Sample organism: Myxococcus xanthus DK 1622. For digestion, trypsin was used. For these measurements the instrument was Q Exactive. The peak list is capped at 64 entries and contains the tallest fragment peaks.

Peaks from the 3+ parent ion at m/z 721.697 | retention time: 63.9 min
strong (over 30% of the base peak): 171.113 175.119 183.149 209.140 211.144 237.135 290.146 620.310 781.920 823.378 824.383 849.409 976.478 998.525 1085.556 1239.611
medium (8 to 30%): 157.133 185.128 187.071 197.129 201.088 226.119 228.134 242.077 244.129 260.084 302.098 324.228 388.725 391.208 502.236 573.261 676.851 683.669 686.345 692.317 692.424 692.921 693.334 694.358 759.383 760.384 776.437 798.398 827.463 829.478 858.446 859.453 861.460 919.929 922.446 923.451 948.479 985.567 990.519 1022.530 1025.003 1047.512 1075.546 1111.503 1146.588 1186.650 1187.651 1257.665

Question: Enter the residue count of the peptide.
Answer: Peptide length = 20 residues.

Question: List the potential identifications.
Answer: VAEDGEPLLPGHVYLAPDDR (near certain)

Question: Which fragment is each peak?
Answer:
- b2, 171.113
- y1, 175.119
- y2, 290.146
- int(EDG), 302.098
- int(PLL), 324.228
- int(PGHV), 391.208
- y5, 573.261
- y11^2+, 620.310
- y12^2+, 676.851
- y6, 686.345
- y14^2+, 781.920
- y7, 849.409
- y8, 948.479
- y11, 1239.611

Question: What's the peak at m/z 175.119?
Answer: For m/z 175.119, the assignment is y1: the last residue (R), charge 1+.

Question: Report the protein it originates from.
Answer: Protein-glutamate methylesterase/protein-glutamine glutaminase 4 (cheB4, Q1CX06), residues 222 to 241.

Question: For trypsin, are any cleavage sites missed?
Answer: Missed cleavages: none.